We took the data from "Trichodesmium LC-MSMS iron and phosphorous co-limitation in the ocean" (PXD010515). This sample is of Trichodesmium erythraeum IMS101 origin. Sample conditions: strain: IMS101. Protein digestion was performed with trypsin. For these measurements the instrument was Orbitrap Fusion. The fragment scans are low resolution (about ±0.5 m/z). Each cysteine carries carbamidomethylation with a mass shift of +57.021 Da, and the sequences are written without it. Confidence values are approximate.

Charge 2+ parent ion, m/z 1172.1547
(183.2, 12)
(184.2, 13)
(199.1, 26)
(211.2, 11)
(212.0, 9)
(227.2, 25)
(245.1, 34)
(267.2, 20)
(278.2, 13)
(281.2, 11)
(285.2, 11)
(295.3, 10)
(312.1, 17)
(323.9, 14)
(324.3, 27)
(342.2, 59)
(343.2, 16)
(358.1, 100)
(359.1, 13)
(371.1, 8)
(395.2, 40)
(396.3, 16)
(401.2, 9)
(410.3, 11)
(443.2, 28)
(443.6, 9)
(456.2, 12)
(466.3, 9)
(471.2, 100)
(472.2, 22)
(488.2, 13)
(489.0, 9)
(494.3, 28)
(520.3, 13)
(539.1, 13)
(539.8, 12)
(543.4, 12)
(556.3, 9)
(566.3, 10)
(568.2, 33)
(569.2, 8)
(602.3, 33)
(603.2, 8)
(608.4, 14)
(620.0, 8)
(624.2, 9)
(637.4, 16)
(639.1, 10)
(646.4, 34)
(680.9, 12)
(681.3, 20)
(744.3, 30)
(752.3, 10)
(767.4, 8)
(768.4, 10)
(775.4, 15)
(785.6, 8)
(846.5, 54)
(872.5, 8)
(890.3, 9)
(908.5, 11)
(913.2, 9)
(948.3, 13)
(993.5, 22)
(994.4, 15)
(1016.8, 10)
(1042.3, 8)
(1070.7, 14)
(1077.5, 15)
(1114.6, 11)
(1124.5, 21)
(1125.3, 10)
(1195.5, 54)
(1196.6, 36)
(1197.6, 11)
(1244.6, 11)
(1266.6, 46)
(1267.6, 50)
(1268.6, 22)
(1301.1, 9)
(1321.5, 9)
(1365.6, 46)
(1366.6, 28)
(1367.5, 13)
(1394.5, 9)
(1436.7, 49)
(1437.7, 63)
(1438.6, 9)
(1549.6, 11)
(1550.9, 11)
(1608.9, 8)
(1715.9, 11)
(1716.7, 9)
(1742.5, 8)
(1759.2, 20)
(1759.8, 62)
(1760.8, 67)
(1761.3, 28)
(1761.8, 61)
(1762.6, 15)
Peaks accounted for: 488.2 = y4, 646.4 = y6, 775.4 = y7, 846.5 = y8, 993.5 = y9, 1124.5 = y10, 1195.5 = y11, 1266.6 = y12, 1365.6 = y13, 1436.7 = y14, 1759.8 = y17, 227.2 = b2, 342.2 = b3, 471.2 = b4, 681.3 = b6, 1077.5 = b10, 566.3 = b5-H2O, 1550.9 = b15-H2O, 199.1 = a2, 443.2 = a4, 556.3 = a5, 472.2 = b4 13C, 994.4 = y9 13C, 1125.3 = y10 13C, 1196.6 = y11 13C, 1366.6 = y13 13C, 1760.8 = y17 13C
Proposed sequence: LIDEIPILAVAAMFAEGTTVIR [almost certain]
Modified residues: none; Backbone bonds with an ion: 15 of 21; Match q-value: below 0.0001; Organism: Trichodesmium erythraeum; Precursor neutral mass: 2342.295 Da